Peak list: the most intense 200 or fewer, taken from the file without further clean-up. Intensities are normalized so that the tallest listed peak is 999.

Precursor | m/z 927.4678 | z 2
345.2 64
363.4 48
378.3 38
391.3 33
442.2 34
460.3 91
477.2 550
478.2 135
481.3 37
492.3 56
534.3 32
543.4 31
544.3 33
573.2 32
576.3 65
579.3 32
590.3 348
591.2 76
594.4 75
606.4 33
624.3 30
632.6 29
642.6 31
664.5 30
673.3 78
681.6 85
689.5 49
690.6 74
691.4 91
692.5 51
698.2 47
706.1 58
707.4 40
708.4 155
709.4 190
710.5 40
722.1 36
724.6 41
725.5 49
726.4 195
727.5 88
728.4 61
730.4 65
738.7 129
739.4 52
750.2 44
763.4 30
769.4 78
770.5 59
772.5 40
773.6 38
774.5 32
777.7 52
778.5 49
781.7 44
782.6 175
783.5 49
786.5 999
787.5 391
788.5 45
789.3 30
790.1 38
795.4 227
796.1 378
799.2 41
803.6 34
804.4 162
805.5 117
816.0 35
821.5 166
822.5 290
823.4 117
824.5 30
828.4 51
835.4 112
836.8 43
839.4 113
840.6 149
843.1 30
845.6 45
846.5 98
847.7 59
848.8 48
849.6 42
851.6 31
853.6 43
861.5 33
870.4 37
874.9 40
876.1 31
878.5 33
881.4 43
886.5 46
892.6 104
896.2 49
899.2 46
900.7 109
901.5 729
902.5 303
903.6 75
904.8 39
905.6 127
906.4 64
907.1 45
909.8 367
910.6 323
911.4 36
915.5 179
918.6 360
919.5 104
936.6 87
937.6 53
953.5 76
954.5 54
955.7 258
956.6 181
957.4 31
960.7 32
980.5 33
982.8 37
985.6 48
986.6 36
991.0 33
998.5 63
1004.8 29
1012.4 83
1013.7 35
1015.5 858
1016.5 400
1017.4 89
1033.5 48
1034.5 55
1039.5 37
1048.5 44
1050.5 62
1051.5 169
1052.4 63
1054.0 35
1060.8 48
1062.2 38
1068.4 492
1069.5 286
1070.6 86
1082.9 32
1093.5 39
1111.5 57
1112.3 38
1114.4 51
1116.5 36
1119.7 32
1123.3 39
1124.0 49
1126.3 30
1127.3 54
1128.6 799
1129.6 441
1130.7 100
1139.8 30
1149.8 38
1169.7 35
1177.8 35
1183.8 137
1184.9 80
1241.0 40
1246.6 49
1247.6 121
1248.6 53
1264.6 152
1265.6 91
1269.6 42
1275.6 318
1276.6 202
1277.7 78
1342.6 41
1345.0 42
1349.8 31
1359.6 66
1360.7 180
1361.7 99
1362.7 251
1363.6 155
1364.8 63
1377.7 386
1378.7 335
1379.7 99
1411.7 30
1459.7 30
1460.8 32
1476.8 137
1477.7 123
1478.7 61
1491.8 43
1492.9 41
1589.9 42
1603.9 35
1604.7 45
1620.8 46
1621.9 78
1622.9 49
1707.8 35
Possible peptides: {"TYLNSFLNDPVINESK": 0.99}
Modified residues: none
Bond coverage: 14 of 15
Observed mass: 1852.921 Da
Order not fixed by the main ion series: T1-Y2
Annotation:
y7: 786.5
y9: 1015.5
y10: 1128.6
y8: 901.5
y4: 477.2
b9: 1068.4
y10 isotope: 1129.6
y9 isotope: 1016.5
y7 isotope: 787.5
b12: 1377.7
p-18^2: 918.6
y5: 590.3
b12 isotope: 1378.7
y11: 1275.6
y8 isotope: 902.5
b7-17: 822.5
b9 isotope: 1069.5
y12: 1362.7
y14^2: 795.4
y11 isotope: 1276.6
b6: 726.4
b6-17: 709.4
b12-17: 1360.7
b9-17: 1051.5
b7-18: 821.5
y12 isotope: 1363.6
b6-18: 708.4
b11: 1264.6
y13: 1476.8
y4 isotope: 478.2
y13 isotope: 1477.7
b11-17: 1247.6
b7-17 isotope: 823.4
b7: 839.4
b12-17 isotope: 1361.7
y4-17: 460.3
b11 isotope: 1265.6
b6 isotope: 727.5
y7-17: 769.4
b8: 953.5
y5 isotope: 591.2
y3-18: 345.2
y9-17: 998.5
b9-17 isotope: 1052.4
b9-18: 1050.5
b4: 492.3
b8 isotope: 954.5
b11-17 isotope: 1248.6
y6: 689.5
b14: 1620.8
b13: 1491.8
y14: 1589.9
b13 isotope: 1492.9
b6-17 isotope: 710.5
b14-17: 1603.9
b15: 1707.8
b5: 579.3
y13-17 isotope: 1460.8
y13-17: 1459.7

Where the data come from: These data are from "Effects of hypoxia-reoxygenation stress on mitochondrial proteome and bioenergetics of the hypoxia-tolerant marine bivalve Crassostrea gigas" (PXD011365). The sample was sourced from Magallana gigas. The sample: material: gill mitochondria; extract: phosphoprotein-enriched mitochondrial proteins. Proteolytic enzyme: trypsin. Fragment tolerance: 0.5 m/z.